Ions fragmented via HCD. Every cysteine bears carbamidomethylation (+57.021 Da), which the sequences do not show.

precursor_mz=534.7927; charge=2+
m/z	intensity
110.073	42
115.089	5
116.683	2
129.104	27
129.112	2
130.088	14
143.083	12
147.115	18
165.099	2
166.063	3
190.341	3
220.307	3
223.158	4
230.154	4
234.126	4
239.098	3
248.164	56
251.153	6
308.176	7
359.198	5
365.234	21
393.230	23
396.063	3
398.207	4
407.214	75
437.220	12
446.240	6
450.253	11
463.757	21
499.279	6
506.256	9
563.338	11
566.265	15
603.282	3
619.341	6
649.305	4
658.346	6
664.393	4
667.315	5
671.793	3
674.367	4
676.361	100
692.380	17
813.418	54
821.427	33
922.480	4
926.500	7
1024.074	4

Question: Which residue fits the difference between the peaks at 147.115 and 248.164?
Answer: The observed gap, 101.049, agrees with the residue mass of threonine (T), 101.048.

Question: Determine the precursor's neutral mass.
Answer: 1067.571 Da, from (m/z − 1.00728) × 2.

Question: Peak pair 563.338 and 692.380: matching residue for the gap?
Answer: Gap: 129.042 | Match: glutamate (E) | Residue mass: 129.043

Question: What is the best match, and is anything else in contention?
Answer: AALHGLEETK (confidence 0.99)

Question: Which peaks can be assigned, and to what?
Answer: {"147.115": "y1 +K", "248.164": "y2 +T", "506.256": "y4 +EE", "619.341": "y5 +L", "676.361": "y6 +G", "813.418": "y7 +H", "407.214": "y7^2", "926.500": "y8 +L", "463.757": "y8^2", "499.279": "y9^2 +A", "143.083": "b2 +AA", "393.230": "b4 +LH", "450.253": "b5 +G", "563.338": "b6 +L", "692.380": "b7 +E", "821.427": "b8 +E", "922.480": "b9 +T", "129.104": "y1-18", "130.088": "y1-17", "230.154": "y2-18", "359.198": "y3-18", "658.346": "y6-18", "398.207": "y7-18^2", "674.367": "b7-18", "115.089": "a2", "365.234": "a4", "223.158": "int LH-28", "251.153": "int LH", "308.176": "int LHG", "437.220": "int HGLE", "110.073": "immonium H"}

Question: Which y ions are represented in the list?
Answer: y1, y2, y4, y5, y6, y7, y8 and y9.

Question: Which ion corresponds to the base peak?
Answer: The peak at m/z 676.361 is y6: the last 6 residues (GLEETK), charge 1+.

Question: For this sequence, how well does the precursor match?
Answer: Calculated m/z 534.7878 implies an error of +9.1 ppm.

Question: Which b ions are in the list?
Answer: b2, b4, b5, b6, b7, b8 and b9.